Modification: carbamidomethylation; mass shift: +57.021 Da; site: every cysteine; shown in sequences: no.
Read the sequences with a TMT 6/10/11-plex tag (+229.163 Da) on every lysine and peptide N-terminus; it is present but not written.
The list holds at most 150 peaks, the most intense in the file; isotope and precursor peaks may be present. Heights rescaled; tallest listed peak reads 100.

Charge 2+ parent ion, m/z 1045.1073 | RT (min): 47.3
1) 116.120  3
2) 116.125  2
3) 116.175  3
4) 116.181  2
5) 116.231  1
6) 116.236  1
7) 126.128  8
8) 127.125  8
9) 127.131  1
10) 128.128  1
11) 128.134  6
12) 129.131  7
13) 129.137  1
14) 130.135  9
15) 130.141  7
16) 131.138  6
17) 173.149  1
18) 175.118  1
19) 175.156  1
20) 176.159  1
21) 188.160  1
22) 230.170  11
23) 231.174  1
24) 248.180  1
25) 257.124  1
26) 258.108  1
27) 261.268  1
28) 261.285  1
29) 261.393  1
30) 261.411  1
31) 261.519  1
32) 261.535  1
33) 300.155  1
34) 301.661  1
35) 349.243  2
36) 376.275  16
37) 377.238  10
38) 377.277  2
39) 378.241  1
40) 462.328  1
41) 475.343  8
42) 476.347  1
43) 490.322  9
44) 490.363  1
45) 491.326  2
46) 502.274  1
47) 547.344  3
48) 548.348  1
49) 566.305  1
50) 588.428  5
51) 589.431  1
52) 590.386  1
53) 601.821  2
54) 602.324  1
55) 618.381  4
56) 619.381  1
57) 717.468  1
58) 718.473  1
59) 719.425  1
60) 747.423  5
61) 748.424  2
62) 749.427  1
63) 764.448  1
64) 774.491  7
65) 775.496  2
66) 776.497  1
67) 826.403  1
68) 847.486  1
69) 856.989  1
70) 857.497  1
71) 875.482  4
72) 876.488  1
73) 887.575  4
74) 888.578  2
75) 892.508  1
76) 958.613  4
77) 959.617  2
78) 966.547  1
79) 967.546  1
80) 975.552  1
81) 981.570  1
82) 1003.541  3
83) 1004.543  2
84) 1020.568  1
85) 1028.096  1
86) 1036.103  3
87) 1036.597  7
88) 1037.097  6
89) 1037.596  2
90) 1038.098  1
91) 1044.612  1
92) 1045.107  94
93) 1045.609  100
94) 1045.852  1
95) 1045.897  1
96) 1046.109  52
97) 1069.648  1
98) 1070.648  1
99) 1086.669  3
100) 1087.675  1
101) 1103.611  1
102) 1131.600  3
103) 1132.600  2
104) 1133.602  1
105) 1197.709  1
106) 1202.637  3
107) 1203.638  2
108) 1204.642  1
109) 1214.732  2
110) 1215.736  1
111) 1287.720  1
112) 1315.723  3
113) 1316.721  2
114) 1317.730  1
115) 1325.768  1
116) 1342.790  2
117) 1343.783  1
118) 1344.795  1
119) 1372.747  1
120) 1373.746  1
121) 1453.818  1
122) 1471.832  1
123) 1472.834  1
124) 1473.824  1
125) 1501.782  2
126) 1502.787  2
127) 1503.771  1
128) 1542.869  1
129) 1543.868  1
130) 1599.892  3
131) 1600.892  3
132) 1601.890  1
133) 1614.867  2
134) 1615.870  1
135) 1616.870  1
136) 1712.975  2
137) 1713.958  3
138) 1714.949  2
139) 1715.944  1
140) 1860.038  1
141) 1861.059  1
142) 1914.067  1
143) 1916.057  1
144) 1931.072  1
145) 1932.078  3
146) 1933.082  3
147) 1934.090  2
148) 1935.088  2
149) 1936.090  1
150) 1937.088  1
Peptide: FIGAEQQQALGEIVK (firm)
Chemical formula: C89[13C]8H159N21[15N]2O27 | Calculated mass: 2088.1985 Da | Protein: Protein-glutamate methylesterase/protein-glutamine glutaminase (cheB, A0ABX6NEQ0) | Protein positions: 119-133 | Stretches of unproven order: none
Ions assigned: 1045.609 [precursor(2+) iso1]; 1045.107 [precursor(2+)]; 1046.109 [precursor(2+) iso2]; 376.275 [y1]; 230.170 [tag ion]; 377.238 [b1]; 130.135 [reporter ion]; 490.322 [b2]; 126.128 [reporter ion]; 127.125 [reporter ion]; 475.343 [y2]; 1036.597 [precursor-NH3(2+)]; 774.491 [y5]; 130.141 [reporter ion]; 129.131 [reporter ion]; 128.134 [reporter ion]; 1037.097 [precursor-NH3(2+) iso1]; 131.138 [reporter ion]; 588.428 [y3]; 747.423 [b5]; 887.575 [y6]; 618.381 [b4]; 875.482 [b6]; 958.613 [y7]; 1315.723 [b10]; 1202.637 [b9]; 1131.600 [b8]; 547.344 [b3]; 1599.892 [y13]; 1086.669 [y8]; 1003.541 [b7]; 1036.103 [precursor-H2O(2+)]; 1600.892 [y13 iso1]; 775.496 [y5 iso1]; 1316.721 [b10 iso1]; 1214.732 [y9]; 1037.596 [precursor-NH3(2+) iso2]; 349.243 [a1]; 1501.782 [b12]; 1342.790 [y10]; 491.326 [b2 iso1]; 1502.787 [b12 iso1]; 748.424 [b5 iso1]; 377.277 [y1 iso1]; 1203.638 [b9 iso1]; 959.617 [y7 iso1]; 1132.600 [b8 iso1]; 1614.867 [b13]; 1004.543 [b7 iso1]; 888.578 [y6 iso1]; 1712.975 [y14]; 378.241 [b1 iso1]; 462.328 [a2]; 589.431 [y3 iso1]; 717.468 [y4]; 1615.870 [b13 iso1]; 876.488 [b6 iso1]; 1471.832 [y11]; 1215.736 [y9 iso1]; 1343.783 [y10 iso1]; 1087.675 [y8 iso1]; 476.347 [y2 iso1]; 548.348 [b3 iso1]; 231.174 [tag ion iso1]; 619.381 [b4 iso1]; 127.131 [reporter ion]; 719.425 [a5]; 1372.747 [b11]; 1325.768 [y10-NH3]; 590.386 [a4]; 1601.890 [y13 iso2]; 1543.868 [y12 iso1]; 1069.648 [y8-NH3]; 1197.709 [y9-NH3]; 1542.869 [y12]; 847.486 [a6]; 1472.834 [y11 iso1]; 1103.611 [a8]; 776.497 [y5 iso2]; 128.128 [reporter ion]; 129.137 [reporter ion]; 1373.746 [b11 iso1]; 300.155 [internal-LGE]; 857.497 [y14(2+) iso1]; 1204.642 [b9 iso2]; 1317.730 [b10 iso2]; 1616.870 [b13 iso2]; 856.989 [y14(2+)]; 1287.720 [a10]; 257.124 [internal-QQ]; 1070.648 [y8-NH3 iso1]; 1038.098 [precursor-NH3(2+) iso3]; 749.427 [b5 iso2]; 258.108 [internal-EQ]; 975.552 [a7]; 718.473 [y4 iso1]; 1453.818 [y11-H2O]; 1344.795 [y10 iso2]; 1133.602 [b8 iso2]

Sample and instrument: Sample: Oceanidesulfovibrio marinus. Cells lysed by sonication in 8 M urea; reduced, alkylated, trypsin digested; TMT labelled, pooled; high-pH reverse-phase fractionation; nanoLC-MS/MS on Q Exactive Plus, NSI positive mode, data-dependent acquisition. Experimental condition: run type: fraction series; strain: CS1; material: cells. The digestion used trypsin. Instrument: Q Exactive Plus; fragmentation: HCD.